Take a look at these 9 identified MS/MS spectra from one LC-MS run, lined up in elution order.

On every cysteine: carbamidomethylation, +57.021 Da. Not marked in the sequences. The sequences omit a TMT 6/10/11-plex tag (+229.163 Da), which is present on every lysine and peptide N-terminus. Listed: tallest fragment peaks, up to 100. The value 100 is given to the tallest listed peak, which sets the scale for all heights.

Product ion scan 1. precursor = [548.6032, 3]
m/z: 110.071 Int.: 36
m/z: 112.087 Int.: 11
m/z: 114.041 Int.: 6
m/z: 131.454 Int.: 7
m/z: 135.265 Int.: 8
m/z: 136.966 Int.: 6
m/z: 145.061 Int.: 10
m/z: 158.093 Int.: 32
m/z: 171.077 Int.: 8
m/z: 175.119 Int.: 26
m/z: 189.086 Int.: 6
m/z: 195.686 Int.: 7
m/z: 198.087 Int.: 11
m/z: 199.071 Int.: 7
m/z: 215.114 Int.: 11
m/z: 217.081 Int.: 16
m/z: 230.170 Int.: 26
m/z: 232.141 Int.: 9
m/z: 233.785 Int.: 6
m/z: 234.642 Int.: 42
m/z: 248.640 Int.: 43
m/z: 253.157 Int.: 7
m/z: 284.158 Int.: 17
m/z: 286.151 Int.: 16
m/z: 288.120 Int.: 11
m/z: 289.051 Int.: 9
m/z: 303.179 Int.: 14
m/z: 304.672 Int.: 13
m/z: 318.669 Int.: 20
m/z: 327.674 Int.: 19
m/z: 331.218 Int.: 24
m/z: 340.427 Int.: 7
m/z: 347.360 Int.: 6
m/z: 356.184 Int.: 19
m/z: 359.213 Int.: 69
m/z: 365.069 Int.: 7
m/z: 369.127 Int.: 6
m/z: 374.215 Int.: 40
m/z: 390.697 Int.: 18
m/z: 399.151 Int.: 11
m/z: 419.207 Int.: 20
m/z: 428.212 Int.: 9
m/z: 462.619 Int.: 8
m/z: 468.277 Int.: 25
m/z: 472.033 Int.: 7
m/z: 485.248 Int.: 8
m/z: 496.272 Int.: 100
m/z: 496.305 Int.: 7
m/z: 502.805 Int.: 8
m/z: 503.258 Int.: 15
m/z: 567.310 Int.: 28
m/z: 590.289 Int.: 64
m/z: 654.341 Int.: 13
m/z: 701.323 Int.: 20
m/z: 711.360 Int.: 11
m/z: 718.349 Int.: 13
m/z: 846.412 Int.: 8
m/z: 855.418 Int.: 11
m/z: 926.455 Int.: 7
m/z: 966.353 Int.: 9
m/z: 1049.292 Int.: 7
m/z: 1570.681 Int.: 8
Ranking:
#1 EHASGSGAQSEAAGR, probability 99%
Mass error: +0.9 ppm
Explained peaks: 175.119: y1; 232.141: y2; 303.179: y3; 374.215: y4; 503.258: y5; 590.289: y6; 718.349: y7; 846.412: y9; 359.213: b1; 496.272: b2; 248.640: b2++; 567.310: b3; 284.158: b3++; 654.341: b4; 327.674: b4++; 711.360: b5; 356.184: b5++; 855.418: b7; 428.212: b7++; 926.455: b8; 158.093: y1-NH3; 215.114: y2-NH3; 286.151: y3-NH3; 485.248: y5-H2O; 701.323: y7-NH3; 318.669: b4-H2O++; 390.697: b6-H2O++; 419.207: b7-H2O++; 331.218: a1; 468.277: a2; 145.061: int SG; 189.086: int SE-CO; 199.071: int SE-H2O; 217.081: int SE; 288.120: int SEA; 110.071: immonium H; 112.087: immonium R-NH3; 230.170: cleaved tag

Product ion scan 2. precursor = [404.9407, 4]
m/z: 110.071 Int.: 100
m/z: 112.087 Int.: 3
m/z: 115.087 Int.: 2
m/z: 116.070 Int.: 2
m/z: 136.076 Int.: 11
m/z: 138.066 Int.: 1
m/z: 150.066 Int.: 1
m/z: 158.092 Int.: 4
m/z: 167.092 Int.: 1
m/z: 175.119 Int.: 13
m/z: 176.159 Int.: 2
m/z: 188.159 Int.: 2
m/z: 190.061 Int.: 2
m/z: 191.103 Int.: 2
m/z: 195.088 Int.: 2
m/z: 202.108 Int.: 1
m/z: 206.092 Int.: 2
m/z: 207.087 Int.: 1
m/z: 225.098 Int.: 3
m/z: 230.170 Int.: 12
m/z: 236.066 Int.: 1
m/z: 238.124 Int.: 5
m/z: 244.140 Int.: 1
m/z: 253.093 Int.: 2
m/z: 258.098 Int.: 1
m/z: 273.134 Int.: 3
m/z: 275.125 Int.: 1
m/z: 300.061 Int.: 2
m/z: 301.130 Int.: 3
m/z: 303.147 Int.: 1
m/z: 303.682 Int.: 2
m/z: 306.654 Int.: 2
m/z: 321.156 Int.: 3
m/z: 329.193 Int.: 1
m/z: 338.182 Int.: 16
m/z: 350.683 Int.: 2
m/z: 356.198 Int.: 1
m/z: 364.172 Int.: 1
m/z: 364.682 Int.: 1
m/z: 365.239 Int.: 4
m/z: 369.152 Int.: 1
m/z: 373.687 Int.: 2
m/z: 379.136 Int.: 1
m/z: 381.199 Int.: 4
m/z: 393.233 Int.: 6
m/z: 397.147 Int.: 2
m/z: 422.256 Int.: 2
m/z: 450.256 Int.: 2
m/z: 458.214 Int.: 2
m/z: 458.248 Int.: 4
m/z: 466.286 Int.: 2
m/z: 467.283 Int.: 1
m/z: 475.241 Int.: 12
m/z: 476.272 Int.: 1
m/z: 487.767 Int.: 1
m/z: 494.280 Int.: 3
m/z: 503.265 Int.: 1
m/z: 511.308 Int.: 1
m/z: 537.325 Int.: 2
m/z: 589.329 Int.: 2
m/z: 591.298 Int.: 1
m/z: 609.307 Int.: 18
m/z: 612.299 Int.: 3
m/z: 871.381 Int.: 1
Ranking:
#1 YTDHGSDHHYR, probability 99%
Mass error: +0.4 ppm
Explained peaks: 175.119: y1; 338.182: y2; 475.241: y3; 238.124: y3++; 612.299: y4; 306.654: y4++; 871.381: y7; 393.233: b1; 494.280: b2; 609.307: b3; 373.687: b4++; 158.092: y1-NH3; 321.156: y2-NH3; 458.214: y3-NH3; 476.272: b2-H2O; 591.298: b3-H2O; 364.682: b4-H2O++; 365.239: a1; 466.286: a2; 167.092: int HG-CO; 195.088: int HG; 225.098: int DH-CO; 253.093: int DH; 273.134: int HY-CO; 275.125: int HH; 301.130: int HY; 397.147: int DHGS; 110.071: immonium H; 112.087: immonium R-NH3; 136.076: immonium Y; 230.170: cleaved tag

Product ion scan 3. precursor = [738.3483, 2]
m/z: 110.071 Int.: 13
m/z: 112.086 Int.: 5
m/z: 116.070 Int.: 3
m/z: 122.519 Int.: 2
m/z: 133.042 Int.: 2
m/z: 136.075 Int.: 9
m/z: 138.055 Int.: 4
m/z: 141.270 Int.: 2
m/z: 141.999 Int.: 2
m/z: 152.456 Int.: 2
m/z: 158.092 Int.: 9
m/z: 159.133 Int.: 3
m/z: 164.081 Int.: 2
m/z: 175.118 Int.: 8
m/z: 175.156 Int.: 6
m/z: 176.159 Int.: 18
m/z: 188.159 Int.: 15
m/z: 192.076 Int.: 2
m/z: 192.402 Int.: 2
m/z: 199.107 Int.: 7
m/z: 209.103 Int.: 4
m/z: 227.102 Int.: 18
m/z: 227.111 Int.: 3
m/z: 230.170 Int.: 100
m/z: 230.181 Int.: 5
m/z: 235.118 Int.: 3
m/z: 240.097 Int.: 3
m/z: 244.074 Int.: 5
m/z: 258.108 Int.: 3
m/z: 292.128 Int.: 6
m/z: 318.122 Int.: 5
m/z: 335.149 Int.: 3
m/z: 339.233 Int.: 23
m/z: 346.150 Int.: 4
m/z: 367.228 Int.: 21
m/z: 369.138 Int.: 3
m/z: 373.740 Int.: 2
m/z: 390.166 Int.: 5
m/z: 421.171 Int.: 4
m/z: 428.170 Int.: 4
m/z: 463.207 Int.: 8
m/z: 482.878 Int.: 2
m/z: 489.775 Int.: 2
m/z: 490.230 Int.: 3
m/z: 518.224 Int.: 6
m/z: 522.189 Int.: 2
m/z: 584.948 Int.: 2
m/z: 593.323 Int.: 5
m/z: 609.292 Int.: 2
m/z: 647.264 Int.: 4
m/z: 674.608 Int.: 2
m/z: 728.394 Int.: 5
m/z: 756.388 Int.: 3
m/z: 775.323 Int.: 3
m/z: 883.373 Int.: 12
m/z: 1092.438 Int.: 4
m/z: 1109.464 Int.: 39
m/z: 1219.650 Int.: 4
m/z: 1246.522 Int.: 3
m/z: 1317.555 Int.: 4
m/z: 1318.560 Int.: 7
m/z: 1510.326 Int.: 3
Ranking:
#1 HPEYQEQCR, probability 99%
Mass error: -0.4 ppm
Explained peaks: 175.118: y1; 335.149: y2; 463.207: y3; 883.373: y6; 1109.464: y8; 367.228: b1; 593.323: b3; 756.388: b4; 158.092: y1-NH3; 318.122: y2-NH3; 1092.438: y8-NH3; 339.233: a1; 728.394: a4; 390.166: int PEY; 421.171: int EYQ; 518.224: int PEYQ; 647.264: int PEYQE; 775.323: int PEYQEQ; 110.071: immonium H; 112.086: immonium R-NH3; 133.042: immonium C(cam); 136.075: immonium Y; 230.170: cleaved tag

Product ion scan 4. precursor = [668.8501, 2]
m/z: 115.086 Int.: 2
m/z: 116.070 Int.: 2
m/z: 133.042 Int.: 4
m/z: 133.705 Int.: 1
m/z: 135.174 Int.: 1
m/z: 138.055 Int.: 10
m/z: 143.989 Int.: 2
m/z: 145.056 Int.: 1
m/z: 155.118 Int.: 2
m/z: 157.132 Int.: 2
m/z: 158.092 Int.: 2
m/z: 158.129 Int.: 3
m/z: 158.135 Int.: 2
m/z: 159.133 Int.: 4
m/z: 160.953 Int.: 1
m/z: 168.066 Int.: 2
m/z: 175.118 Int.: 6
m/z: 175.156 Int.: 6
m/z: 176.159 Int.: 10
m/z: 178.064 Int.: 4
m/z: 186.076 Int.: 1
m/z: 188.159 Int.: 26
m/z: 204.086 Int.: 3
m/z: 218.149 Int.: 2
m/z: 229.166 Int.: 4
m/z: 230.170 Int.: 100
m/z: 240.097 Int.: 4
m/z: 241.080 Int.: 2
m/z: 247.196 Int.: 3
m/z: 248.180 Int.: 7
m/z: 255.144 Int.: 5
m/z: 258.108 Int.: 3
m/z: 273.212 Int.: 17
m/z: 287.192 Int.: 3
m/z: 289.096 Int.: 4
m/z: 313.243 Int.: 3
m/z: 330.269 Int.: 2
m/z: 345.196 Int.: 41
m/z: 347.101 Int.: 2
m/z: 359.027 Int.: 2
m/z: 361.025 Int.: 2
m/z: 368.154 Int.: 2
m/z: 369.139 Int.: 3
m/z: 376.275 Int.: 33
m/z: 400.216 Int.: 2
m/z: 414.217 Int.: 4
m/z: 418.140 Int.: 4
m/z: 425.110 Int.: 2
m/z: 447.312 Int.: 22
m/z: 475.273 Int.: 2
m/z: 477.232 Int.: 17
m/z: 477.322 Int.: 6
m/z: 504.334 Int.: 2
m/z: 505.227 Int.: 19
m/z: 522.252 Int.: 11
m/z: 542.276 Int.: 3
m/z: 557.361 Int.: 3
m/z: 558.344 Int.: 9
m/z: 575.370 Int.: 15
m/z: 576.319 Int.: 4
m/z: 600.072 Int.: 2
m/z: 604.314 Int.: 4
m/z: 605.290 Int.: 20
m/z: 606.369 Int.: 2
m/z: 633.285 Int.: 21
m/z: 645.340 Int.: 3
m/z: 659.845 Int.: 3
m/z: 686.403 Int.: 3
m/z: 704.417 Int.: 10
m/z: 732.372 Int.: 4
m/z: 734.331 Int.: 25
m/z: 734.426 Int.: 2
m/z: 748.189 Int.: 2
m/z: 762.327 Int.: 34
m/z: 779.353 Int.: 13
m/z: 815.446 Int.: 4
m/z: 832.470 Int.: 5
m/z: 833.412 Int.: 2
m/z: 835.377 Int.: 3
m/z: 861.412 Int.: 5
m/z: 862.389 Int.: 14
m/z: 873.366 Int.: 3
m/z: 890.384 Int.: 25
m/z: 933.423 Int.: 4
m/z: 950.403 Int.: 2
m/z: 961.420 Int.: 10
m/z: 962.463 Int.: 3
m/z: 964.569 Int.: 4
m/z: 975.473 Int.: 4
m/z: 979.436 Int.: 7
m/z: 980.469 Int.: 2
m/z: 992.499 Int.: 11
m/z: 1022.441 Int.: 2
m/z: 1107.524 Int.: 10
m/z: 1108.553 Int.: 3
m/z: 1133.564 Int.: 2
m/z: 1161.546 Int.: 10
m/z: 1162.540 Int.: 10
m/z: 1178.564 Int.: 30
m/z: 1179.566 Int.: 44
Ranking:
#1 DCQEQAK, probability 99%
Mass error: -0.1 ppm
Explained peaks: 376.275: y1; 447.312: y2; 575.370: y3; 704.417: y4; 832.470: y5; 992.499: y6; 345.196: b1; 505.227: b2; 633.285: b3; 762.327: b4; 890.384: b5; 961.420: b6; 557.361: y3-H2O; 558.344: y3-NH3; 686.403: y4-H2O; 815.446: y5-NH3; 975.473: y6-NH3; 873.366: b5-NH3; 477.232: a2; 605.290: a3; 734.331: a4; 862.389: a5; 933.423: a6; 659.845: precursor-H2O++; 418.140: int CQE; 133.042: immonium C(cam); 230.170: cleaved tag
Probably co-isolated: GTSEQETK, 2+, precursor 669.37. Ions: 475.273: b3; 477.322: y2; 604.314: b4; 732.372: b5; 734.426: y4; 861.412: b6; 962.463: b7

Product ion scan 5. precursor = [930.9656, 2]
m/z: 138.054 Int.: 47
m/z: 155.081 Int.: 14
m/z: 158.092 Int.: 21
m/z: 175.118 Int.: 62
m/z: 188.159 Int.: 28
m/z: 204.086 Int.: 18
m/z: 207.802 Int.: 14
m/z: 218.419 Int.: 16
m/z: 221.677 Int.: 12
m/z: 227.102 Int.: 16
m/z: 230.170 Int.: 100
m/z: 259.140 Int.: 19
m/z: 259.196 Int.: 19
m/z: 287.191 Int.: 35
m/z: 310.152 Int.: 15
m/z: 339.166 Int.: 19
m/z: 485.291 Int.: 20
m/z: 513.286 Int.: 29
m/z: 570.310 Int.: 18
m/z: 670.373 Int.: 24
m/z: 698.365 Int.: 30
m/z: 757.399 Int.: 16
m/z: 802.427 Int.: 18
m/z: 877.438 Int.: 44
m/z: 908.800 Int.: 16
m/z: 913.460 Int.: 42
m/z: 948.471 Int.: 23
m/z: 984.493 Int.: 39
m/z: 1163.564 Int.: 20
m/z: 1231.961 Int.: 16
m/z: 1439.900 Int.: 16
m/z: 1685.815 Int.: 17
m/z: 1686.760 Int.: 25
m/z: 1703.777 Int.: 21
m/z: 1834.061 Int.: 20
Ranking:
#1 GPEGQSQAPASTSASTR, probability 90%
Mass error: -0.5 ppm
Explained peaks: 175.118: y1; 877.438: y9; 948.471: y10; 1163.564: y12; 287.191: b1; 513.286: b3; 570.310: b4; 698.365: b5; 913.460: b7; 984.493: b8; 158.092: y1-NH3; 259.140: y2-NH3; 259.196: a1; 485.291: a3; 670.373: a5; 227.102: int PE; 230.170: cleaved tag

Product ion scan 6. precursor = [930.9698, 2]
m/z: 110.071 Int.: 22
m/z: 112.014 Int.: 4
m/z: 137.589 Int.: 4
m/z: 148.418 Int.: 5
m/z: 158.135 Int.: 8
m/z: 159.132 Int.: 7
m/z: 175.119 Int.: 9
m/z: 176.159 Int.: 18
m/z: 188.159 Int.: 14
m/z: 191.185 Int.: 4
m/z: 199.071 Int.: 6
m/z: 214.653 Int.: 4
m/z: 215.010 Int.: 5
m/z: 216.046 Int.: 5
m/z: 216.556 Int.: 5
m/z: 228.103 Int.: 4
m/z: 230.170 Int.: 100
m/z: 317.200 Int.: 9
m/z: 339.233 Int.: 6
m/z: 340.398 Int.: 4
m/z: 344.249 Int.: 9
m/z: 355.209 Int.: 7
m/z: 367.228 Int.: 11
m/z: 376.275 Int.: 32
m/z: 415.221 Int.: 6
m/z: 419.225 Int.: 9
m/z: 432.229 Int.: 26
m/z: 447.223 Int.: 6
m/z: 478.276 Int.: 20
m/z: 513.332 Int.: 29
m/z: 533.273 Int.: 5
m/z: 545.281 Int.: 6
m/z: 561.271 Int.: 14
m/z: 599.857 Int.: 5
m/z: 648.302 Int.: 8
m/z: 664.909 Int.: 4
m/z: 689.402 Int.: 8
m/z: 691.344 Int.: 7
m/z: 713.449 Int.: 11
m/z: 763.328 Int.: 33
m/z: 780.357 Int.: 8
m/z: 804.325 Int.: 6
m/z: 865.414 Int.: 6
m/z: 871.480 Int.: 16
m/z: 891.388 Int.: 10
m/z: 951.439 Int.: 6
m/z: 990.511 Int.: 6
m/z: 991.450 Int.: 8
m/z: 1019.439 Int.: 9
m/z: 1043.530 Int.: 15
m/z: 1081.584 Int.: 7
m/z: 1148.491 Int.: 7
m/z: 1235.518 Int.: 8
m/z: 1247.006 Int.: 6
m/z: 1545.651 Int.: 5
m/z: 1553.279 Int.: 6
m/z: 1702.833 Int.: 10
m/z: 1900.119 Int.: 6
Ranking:
#1 SDESDQQESLHK, probability 99%
Mass error: -0.9 ppm
Explained peaks: 376.275: y1; 513.332: y2; 713.449: y4; 317.200: b1; 432.229: b2; 561.271: b3; 648.302: b4; 763.328: b5; 891.388: b6; 1019.439: b7; 1148.491: b8; 1235.518: b9; 1081.584: y7-NH3; 533.273: a3; 991.450: a7; 110.071: immonium H; 230.170: cleaved tag

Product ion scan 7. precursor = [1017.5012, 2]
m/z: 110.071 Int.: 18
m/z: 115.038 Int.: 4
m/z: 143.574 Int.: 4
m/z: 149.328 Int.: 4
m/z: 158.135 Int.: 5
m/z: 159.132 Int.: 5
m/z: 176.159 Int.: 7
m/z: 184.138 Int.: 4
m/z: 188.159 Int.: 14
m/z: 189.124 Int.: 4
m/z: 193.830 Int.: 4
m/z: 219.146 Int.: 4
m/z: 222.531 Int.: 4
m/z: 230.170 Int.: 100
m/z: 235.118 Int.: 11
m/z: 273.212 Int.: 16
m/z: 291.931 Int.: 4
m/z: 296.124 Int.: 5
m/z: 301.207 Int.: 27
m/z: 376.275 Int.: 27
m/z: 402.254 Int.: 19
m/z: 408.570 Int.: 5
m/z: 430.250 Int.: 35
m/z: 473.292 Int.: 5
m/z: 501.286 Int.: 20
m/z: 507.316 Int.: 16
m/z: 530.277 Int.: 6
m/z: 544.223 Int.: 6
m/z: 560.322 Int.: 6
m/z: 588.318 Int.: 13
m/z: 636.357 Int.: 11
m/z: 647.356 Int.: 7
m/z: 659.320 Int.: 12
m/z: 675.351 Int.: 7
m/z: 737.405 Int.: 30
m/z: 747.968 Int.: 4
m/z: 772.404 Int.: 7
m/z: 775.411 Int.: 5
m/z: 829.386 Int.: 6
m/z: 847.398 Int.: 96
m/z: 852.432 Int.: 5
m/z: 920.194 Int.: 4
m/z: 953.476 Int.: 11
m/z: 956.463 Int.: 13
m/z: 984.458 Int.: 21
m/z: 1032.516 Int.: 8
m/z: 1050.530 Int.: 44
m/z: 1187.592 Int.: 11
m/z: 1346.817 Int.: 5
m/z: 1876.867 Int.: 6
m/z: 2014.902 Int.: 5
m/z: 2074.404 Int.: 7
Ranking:
#1 AEASSGDHPTDTEMK, probability 99%
Mass error: +5.0 ppm
Explained peaks: 376.275: y1; 507.316: y2; 636.357: y3; 737.405: y4; 852.432: y5; 953.476: y6; 1050.530: y7; 1187.592: y8; 301.207: b1; 430.250: b2; 501.286: b3; 588.318: b4; 675.351: b5; 847.398: b7; 984.458: b8; 1032.516: y7-H2O; 829.386: b7-H2O; 273.212: a1; 402.254: a2; 473.292: a3; 560.322: a4; 647.356: a5; 956.463: a8; 235.118: int HP; 544.223: int PTDTE; 110.071: immonium H; 230.170: cleaved tag

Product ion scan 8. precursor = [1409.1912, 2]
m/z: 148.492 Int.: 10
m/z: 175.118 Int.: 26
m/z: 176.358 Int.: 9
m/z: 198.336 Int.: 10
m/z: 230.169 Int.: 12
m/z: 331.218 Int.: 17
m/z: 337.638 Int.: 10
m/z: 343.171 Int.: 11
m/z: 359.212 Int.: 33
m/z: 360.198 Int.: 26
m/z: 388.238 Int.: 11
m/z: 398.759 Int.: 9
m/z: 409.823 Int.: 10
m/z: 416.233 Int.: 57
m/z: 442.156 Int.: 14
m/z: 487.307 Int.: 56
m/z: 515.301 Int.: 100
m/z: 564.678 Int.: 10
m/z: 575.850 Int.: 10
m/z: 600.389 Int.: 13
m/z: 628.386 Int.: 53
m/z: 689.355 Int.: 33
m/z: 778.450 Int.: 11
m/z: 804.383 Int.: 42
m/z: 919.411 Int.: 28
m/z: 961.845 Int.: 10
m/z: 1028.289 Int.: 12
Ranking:
#1 EGVILTNESAASTGQPDNDVTEGQR, probability 90%
Mass error: +1.8 ppm
Explained peaks: 175.118: y1; 360.198: y3; 689.355: y6; 804.383: y7; 359.212: b1; 416.233: b2; 515.301: b3; 628.386: b4; 343.171: y3-NH3; 331.218: a1; 388.238: a2; 487.307: a3; 600.389: a4; 442.156: int PDND; 230.169: cleaved tag

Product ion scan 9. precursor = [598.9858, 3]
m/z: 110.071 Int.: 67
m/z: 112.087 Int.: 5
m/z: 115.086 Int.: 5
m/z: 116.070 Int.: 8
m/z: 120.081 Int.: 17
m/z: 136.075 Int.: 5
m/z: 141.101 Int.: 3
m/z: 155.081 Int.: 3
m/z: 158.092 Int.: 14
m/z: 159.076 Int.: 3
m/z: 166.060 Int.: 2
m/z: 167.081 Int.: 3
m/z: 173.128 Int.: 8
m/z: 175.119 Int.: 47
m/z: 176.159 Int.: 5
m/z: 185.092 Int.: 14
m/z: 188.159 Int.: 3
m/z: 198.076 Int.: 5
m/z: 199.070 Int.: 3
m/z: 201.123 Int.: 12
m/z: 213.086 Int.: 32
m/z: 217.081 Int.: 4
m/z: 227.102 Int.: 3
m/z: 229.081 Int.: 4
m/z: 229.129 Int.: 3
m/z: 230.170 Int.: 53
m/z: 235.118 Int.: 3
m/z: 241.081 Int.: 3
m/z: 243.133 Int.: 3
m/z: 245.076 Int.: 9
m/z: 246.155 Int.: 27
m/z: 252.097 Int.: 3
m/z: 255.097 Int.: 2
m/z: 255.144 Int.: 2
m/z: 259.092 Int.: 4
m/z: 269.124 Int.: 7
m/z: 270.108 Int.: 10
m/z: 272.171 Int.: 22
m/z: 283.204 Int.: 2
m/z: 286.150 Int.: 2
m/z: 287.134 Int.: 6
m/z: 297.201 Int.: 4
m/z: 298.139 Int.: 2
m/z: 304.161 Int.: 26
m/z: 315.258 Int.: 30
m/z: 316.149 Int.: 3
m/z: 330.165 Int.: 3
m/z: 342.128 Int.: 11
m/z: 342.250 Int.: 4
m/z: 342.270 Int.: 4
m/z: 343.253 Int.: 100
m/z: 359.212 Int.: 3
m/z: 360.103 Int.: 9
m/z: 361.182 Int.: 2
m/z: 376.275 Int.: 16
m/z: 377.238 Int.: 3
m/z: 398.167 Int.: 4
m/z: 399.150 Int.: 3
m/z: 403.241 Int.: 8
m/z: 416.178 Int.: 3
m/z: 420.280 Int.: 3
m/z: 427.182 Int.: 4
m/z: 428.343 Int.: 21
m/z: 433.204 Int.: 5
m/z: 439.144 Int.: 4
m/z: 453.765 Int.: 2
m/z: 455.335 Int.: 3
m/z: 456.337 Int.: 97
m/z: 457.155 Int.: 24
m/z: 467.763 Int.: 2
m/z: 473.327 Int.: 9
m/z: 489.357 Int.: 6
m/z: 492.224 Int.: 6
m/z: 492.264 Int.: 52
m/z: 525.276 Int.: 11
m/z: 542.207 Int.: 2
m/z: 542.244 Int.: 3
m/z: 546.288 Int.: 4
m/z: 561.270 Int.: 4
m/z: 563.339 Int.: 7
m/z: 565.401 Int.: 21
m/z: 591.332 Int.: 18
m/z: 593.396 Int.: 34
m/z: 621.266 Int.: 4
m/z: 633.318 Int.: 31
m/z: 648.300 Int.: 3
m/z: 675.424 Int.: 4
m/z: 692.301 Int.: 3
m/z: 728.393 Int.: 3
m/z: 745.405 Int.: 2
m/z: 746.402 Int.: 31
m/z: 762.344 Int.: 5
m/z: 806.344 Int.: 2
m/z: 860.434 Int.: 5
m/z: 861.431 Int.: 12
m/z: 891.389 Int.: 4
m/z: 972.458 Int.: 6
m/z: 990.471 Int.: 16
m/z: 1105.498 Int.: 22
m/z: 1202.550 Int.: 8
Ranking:
#1 LIHPDEDISLEER, probability 99%
Mass error: -0.4 ppm
Explained peaks: 175.119: y1; 304.161: y2; 433.204: y3; 546.288: y4; 633.318: y5; 746.402: y6; 861.431: y7; 990.471: y8; 1105.498: y9; 1202.550: y10; 343.253: b1; 456.337: b2; 593.396: b3; 297.201: b3++; 403.241: b5++; 467.763: b6++; 525.276: b7++; 158.092: y1-NH3; 286.150: y2-H2O; 287.134: y2-NH3; 416.178: y3-NH3; 728.393: y6-H2O; 972.458: y8-H2O; 315.258: a1; 428.343: a2; 565.401: a3; 173.128: int IS-CO; 185.092: int PD-CO; 201.123: int IS; 213.086: int PD; 217.081: int DE-CO; 235.118: int HP; 241.081: int EE-H2O; 243.133: int LE; 245.076: int DE; 259.092: int EE; 298.139: int DIS-H2O; 316.149: int DIS; 330.165: int SLE; 342.128: int PDE; 360.103: int DED; 457.155: int PDED; 110.071: immonium H; 112.087: immonium R-NH3; 230.170: cleaved tag

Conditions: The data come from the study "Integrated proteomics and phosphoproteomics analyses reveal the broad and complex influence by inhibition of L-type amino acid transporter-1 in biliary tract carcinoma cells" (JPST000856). In terms of species, the sample is from Homo sapiens. The peptides come from proteins digested with trypsin. What were the spectra measured on? Q Exactive.